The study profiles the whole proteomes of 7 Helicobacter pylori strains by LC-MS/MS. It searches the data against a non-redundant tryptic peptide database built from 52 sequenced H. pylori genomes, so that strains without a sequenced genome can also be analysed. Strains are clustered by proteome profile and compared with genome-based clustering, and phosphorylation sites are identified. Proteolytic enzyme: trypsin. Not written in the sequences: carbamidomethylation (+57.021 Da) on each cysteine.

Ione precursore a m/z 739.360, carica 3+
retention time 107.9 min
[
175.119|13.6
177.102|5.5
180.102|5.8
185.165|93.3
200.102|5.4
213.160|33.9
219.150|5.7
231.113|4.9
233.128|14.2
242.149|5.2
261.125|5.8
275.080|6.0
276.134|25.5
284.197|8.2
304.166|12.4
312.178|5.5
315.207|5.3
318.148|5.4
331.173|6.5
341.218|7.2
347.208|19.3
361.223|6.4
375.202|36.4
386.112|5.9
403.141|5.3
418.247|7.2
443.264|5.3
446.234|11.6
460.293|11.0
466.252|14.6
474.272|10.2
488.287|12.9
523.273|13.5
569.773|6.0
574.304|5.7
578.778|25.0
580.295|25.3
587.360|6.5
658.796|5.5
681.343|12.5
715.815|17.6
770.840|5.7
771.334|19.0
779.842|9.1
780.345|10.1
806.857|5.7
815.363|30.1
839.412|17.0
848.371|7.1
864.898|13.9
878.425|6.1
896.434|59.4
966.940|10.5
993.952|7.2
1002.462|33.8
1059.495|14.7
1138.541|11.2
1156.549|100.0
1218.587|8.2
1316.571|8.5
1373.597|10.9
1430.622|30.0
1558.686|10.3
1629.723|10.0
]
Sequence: VIAGFVAQGGCPYGTGTGGPGHR 99%
Modified residues: only the fixed ones | Explained intensity: 87% | Bond coverage: 19 of 22 | Measured neutral mass: 2215.058 Da | Order not shown by the fragments: V1-I2, T15-G16, P20-G21
Matched peaks: y1 = 175.119; y2 = 312.178; y4 = 466.252; y5 = 523.273; y6 = 580.295; y7 = 681.343; y9 = 839.412; y10 = 896.434; y11 = 1059.495; y12 = 1156.549; y12^2 = 578.778; y13 = 1316.571; y13^2 = 658.796; y14 = 1373.597; y15 = 1430.622; y15^2 = 715.815; y16 = 1558.686; y16^2 = 779.842; y17 = 1629.723; y17^2 = 815.363; y18^2 = 864.898; y20^2 = 966.940; y21^2 = 1002.462; b2 = 213.160; b3 = 284.197; b4 = 341.218; b5 = 488.287; b6 = 587.360; y10-18 = 878.425; y12-18 = 1138.541; y12-18^2 = 569.773; y16-18^2 = 770.840; y16-17^2 = 771.334; y17-17^2 = 806.857; y21-17^2 = 993.952; a2 = 185.165; a5 = 460.293; internal-AQ = 200.102; internal-PY-28 = 233.128; internal-IAG = 242.149; internal-PY = 261.125; internal-GGC = 275.080; internal-AGF = 276.134; internal-GFV = 304.166; internal-AGFV = 375.202; internal-QGGC = 403.141; y16^2 M+1 = 780.345